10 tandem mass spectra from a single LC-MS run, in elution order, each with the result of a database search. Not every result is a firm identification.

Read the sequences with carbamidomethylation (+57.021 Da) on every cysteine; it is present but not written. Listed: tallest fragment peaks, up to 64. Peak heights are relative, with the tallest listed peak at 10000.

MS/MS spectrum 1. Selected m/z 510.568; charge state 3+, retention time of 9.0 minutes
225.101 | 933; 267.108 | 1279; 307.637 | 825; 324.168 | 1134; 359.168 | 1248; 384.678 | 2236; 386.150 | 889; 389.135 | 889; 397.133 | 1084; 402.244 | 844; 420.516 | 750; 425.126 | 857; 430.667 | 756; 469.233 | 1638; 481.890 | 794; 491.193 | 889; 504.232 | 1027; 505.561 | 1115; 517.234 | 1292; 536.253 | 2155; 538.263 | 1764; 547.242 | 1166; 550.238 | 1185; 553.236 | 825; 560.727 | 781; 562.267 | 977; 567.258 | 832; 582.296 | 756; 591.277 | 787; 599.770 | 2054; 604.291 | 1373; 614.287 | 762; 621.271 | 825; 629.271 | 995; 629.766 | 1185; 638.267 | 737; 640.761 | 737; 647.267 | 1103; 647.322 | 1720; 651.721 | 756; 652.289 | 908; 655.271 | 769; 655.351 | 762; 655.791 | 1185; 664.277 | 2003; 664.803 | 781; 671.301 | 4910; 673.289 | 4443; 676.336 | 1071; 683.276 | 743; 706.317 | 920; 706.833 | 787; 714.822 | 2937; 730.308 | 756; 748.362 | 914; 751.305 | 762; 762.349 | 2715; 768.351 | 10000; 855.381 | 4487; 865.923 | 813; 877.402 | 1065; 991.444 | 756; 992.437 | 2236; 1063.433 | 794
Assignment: AISHEHSPSDLEAH (99%)
Interpreted peaks:
m/z 469.23: y4
m/z 671.30: y6
m/z 768.35: y7
m/z 384.68: y7^2+
m/z 855.38: y8
m/z 992.44: y9
m/z 629.77: y11^2+
m/z 673.29: y12^2+
m/z 538.26: b5
m/z 762.35: b7
m/z 652.29: b12^2+
m/z 664.28: y12-H2O^2+
m/z 267.11: int. HE

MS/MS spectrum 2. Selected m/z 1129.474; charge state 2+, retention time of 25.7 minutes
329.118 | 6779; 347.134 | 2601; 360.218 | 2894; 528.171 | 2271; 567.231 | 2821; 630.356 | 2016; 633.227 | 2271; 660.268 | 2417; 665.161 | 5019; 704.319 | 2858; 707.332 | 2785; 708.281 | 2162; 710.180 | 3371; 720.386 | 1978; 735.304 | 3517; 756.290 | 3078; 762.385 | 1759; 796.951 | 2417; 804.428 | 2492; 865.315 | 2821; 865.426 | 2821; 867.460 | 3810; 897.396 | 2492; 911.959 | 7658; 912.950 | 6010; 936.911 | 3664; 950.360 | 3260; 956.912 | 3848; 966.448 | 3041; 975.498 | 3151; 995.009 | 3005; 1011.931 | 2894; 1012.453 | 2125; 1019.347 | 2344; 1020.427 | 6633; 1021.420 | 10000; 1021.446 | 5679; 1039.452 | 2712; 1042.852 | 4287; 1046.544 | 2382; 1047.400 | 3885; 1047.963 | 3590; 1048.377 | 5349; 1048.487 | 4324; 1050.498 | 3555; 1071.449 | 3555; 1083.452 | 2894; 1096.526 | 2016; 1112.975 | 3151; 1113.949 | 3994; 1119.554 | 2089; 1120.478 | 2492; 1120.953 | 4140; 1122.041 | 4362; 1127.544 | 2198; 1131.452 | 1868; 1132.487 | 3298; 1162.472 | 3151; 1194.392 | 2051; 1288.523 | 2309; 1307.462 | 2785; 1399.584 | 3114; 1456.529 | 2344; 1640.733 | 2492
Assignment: W[+31.9898]QPDTEEEYEDSSGNVVNK (40%)
Interpreted peaks:
m/z 360.22: y3
m/z 630.36: y6
m/z 804.43: y8
m/z 1048.49: y10
m/z 1020.43: y18^2+
m/z 347.13: b2
m/z 660.27: b5
m/z 1047.40: b8
m/z 1011.93: y18-NH3^2+
m/z 329.12: b2-H2O
m/z 1120.48: precursor-H2O^2+
m/z 1120.95: precursor-NH3^2+

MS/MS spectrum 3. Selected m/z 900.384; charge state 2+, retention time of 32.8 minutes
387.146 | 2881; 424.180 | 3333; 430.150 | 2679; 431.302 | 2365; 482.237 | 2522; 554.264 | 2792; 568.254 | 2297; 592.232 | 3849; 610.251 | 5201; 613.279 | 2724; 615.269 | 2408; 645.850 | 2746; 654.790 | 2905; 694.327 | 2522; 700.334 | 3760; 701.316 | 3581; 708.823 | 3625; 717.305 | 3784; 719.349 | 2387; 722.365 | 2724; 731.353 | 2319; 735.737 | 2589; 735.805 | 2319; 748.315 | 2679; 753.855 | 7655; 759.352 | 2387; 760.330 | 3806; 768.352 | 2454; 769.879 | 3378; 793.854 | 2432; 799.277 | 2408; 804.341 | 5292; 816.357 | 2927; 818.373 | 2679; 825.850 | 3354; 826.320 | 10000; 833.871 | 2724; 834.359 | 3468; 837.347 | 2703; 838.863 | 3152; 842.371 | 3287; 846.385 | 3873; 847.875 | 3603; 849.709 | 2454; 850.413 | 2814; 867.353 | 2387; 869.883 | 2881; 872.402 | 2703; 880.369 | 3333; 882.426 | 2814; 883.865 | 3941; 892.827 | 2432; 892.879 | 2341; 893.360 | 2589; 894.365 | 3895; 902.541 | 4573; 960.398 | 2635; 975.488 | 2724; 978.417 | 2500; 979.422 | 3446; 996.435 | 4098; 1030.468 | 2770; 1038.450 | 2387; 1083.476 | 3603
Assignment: KCNQWSGLSEGSVTCS (50%)
Interpreted peaks:
m/z 610.25: y6
m/z 826.32: y8
m/z 996.44: y10
m/z 1083.48: y11
m/z 717.31: b5
m/z 804.34: b6
m/z 847.88: b15^2+
m/z 592.23: y6-H2O
m/z 978.42: y10-H2O
m/z 615.27: b11-H2O^2+
m/z 708.82: b13-NH3^2+
m/z 759.35: b14-NH3^2+
m/z 838.86: b15-H2O^2+

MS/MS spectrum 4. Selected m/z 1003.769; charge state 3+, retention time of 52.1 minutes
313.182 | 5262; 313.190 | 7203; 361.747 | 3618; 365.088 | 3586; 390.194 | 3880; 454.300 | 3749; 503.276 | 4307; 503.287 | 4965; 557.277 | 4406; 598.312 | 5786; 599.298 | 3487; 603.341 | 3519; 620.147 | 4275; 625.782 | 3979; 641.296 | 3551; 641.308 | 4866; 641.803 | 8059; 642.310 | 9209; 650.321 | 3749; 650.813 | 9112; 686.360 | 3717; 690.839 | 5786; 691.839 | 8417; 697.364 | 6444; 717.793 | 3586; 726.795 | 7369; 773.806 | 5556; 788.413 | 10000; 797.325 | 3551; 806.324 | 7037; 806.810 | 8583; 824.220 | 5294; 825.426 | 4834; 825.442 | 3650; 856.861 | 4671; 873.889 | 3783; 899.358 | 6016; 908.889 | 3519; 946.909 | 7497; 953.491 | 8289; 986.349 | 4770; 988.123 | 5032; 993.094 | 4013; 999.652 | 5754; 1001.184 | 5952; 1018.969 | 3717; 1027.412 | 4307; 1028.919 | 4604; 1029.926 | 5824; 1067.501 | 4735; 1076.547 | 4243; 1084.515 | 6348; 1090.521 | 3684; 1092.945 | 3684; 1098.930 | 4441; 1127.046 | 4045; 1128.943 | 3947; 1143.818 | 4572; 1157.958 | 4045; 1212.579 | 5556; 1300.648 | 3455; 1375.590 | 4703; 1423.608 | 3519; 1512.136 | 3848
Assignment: QLAPGMVQQMQSVCSDCN[+0.9840]GEGEVINEK (65%)
Interpreted peaks:
m/z 390.19: y3
m/z 503.29: y4
m/z 788.41: y7
m/z 806.32: y14^2+
m/z 899.36: y16^2+
m/z 1028.92: y18^2+
m/z 1092.95: y19^2+
m/z 313.19: b3
m/z 598.31: b6
m/z 697.36: b7
m/z 825.43: b8
m/z 953.49: b9
m/z 1084.52: b10
m/z 1212.58: b11
m/z 717.79: y13-NH3^2+
m/z 797.33: y14-H2O^2+
m/z 1375.59: y25-H2O^2+
m/z 1067.50: b10-NH3
m/z 641.31: int. PGMVQQ

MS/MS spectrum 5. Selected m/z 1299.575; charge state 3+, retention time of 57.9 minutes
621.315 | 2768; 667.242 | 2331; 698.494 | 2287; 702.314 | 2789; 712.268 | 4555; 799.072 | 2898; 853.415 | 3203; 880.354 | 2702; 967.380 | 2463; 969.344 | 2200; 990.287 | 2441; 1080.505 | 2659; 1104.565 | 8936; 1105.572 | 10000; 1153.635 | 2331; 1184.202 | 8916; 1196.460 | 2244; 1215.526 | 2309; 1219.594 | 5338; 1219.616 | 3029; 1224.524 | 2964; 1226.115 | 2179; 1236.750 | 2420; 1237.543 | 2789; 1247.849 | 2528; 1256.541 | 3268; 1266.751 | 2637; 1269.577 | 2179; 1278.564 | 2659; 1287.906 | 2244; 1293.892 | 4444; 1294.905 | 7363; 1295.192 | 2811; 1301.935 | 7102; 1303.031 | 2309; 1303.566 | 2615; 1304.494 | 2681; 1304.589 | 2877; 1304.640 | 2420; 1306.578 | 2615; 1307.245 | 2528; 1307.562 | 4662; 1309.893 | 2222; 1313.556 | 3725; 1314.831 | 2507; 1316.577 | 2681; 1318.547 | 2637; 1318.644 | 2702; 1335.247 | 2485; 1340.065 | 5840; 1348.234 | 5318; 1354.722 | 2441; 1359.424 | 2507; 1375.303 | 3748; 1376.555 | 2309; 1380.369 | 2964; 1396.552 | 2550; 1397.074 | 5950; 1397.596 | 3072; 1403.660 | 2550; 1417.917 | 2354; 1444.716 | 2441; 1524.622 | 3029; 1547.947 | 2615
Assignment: ADCPPGNPAPTSNHGPDATEAEEDFVDPWTVQTSSAK as its M+1 isotope (50%); alternatively ADCPPGNPAPTSN[+0.9840]HGPDATEAEEDFVDPWTVQTSSAK (5%)
The 1 Da shift has two readings: isotope or deamidation.
Interpreted peaks for the first candidate:
m/z 621.32: y6
m/z 1104.57: y10
m/z 1219.59: y11
m/z 1318.64: y12
m/z 712.27: b7
m/z 880.35: b9
m/z 1396.55: b27^2+
m/z 1105.57: y10 isotope

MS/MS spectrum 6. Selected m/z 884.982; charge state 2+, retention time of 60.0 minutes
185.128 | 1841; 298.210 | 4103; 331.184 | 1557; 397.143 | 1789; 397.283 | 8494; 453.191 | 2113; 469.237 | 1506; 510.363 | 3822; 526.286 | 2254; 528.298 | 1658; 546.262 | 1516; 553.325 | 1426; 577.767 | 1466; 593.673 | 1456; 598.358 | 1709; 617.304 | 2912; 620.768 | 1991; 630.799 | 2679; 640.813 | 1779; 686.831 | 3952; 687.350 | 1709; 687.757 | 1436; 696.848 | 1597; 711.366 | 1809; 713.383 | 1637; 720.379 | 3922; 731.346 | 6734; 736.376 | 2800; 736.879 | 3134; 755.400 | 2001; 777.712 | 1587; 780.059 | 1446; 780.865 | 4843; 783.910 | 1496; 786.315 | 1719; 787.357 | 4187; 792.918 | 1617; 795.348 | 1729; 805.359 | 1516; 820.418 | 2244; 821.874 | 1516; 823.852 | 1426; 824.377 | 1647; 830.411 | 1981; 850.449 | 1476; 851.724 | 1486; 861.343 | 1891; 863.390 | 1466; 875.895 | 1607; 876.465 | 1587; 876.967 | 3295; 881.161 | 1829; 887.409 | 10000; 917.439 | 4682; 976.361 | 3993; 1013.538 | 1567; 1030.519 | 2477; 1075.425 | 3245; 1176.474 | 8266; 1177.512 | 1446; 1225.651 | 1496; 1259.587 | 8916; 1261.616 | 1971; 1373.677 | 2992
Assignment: ALIVLNN[+0.9840]LSVNAENQR (60%); alternatively ALIVLN[+0.9840]NLSVNAENQR (35%)
The fragments leave the site open.
Interpreted peaks for the first candidate:
m/z 546.26: y4
m/z 617.30: y5
m/z 731.35: y6
m/z 830.41: y7
m/z 917.44: y8
m/z 1030.52: y9
m/z 1259.59: y11
m/z 686.83: y12^2+
m/z 736.38: y13^2+
m/z 792.92: y14^2+
m/z 185.13: b2
m/z 298.21: b3
m/z 397.28: b4
m/z 510.36: b5
m/z 783.91: y14-H2O^2+
m/z 876.47: precursor-NH3^2+
m/z 736.88: y13^2+ isotope
m/z 876.97: precursor-NH3^2+ isotope

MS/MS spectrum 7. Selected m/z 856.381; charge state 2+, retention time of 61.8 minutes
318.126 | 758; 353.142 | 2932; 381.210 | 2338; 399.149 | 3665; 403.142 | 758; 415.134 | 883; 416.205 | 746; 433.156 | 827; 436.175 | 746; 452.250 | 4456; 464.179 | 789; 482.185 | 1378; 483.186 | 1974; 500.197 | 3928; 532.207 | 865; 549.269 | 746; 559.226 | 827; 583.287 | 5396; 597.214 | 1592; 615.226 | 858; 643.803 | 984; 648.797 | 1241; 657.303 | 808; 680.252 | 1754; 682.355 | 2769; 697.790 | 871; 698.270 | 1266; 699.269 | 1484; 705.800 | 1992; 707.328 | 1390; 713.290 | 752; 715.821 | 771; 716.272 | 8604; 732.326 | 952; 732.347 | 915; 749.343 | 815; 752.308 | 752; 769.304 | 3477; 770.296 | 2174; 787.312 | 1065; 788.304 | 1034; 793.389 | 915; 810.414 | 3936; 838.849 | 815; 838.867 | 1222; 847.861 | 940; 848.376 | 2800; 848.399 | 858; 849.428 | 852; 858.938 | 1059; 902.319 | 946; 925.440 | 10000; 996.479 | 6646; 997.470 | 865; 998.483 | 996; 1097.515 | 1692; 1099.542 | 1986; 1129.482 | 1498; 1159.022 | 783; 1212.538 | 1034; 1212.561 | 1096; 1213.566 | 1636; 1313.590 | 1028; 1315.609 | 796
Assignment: [-18.0106]-ETADTDTADQVMASFK (75%)
Interpreted peaks:
m/z 381.21: y3
m/z 452.25: y4
m/z 583.29: y5
m/z 682.36: y6
m/z 810.41: y7
m/z 925.44: y8
m/z 996.48: y9
m/z 1097.52: y10
m/z 549.27: y10^2+
m/z 1212.56: y11
m/z 1313.59: y12
m/z 657.30: y12^2+
m/z 399.15: b4
m/z 500.20: b5
m/z 615.23: b6
m/z 716.27: b7
m/z 787.31: b8
m/z 793.39: y7-NH3
m/z 648.80: y12-NH3^2+
m/z 482.19: b5-H2O
m/z 597.21: b6-H2O
m/z 698.27: b7-H2O
m/z 769.30: b8-H2O
m/z 847.86: precursor-NH3^2+
m/z 318.13: int. TDT
m/z 403.14: int. ADTD
m/z 433.16: int. DTDT
m/z 1213.57: y11 isotope

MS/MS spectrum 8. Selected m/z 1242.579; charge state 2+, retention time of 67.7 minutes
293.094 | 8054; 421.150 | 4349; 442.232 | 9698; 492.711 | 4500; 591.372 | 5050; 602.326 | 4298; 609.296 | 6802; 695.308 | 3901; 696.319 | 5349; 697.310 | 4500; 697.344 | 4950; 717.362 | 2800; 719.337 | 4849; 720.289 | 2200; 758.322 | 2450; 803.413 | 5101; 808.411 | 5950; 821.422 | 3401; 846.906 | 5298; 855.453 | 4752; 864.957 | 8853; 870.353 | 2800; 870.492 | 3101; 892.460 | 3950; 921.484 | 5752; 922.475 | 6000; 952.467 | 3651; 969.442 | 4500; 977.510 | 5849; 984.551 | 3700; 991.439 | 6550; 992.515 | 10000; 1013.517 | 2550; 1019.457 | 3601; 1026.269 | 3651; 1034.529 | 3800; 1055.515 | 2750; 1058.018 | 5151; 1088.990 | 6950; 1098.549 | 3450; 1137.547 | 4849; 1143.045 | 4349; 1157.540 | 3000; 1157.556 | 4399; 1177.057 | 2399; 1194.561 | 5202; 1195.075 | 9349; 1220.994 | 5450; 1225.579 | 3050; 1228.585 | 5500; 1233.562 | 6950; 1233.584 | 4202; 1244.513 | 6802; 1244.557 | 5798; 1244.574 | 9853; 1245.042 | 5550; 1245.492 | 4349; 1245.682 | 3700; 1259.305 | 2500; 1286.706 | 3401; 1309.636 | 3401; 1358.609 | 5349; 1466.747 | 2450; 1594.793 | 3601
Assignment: ASGDHNILIATSVADEGIDIAQCN (90%)
Interpreted peaks:
m/z 293.09: y2
m/z 421.15: y3
m/z 720.29: y6
m/z 1019.46: y9
m/z 695.31: b7
m/z 808.41: b8
m/z 921.48: b9
m/z 992.52: b10
m/z 1594.79: b16
m/z 1233.58: precursor-H2O^2+

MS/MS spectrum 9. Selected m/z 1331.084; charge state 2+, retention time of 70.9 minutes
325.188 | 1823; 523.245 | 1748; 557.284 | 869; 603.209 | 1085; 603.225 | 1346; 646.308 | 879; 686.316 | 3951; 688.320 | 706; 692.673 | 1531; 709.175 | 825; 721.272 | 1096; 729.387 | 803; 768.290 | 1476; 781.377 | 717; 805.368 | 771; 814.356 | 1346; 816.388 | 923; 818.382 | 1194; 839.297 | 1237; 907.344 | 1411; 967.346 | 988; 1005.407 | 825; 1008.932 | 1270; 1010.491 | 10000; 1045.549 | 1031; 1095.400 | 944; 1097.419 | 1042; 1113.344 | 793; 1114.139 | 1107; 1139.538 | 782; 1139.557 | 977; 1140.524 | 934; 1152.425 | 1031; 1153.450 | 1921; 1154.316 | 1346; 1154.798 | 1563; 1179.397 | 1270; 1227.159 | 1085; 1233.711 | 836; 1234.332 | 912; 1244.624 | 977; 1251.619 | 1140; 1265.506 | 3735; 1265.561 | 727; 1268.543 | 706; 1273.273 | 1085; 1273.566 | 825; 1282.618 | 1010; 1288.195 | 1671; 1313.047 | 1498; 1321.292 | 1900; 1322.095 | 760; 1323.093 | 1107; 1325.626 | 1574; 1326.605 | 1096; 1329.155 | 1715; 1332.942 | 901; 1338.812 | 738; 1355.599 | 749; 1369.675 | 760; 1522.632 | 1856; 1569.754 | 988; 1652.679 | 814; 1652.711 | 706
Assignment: unknown

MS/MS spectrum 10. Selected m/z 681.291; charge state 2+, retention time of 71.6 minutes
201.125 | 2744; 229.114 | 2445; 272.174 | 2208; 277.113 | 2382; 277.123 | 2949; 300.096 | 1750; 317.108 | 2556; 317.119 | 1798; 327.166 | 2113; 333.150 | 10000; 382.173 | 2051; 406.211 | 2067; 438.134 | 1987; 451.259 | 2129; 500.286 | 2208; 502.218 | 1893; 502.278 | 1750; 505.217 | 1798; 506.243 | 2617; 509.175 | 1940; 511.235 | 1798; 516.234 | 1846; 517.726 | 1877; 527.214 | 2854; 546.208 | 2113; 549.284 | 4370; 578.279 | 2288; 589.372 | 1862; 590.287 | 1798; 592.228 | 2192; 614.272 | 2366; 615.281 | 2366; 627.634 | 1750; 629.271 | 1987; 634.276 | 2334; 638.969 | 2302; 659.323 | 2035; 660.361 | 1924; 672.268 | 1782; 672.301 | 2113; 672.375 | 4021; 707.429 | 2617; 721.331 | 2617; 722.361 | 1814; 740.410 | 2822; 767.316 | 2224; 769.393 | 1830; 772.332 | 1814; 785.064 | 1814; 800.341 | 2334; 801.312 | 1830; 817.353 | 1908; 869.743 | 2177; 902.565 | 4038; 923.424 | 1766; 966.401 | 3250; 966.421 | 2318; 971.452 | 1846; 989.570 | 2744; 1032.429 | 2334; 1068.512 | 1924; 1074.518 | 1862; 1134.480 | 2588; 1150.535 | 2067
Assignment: FGQMLGSNMTEF (50%)
Interpreted peaks:
m/z 527.21: y4
m/z 333.15: b3
m/z 721.33: b7
m/z 966.42: b9
m/z 277.12: y2-H2O
m/z 767.32: y7-H2O
m/z 817.35: b8-H2O
m/z 672.30: precursor-H2O^2+

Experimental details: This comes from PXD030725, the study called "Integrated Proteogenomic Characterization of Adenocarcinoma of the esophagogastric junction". Source species: Homo sapiens. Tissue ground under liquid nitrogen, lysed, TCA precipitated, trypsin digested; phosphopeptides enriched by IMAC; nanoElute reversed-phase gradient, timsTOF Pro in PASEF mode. Sample conditions: material: esophagogastric junction tissue. The sample was digested using trypsin.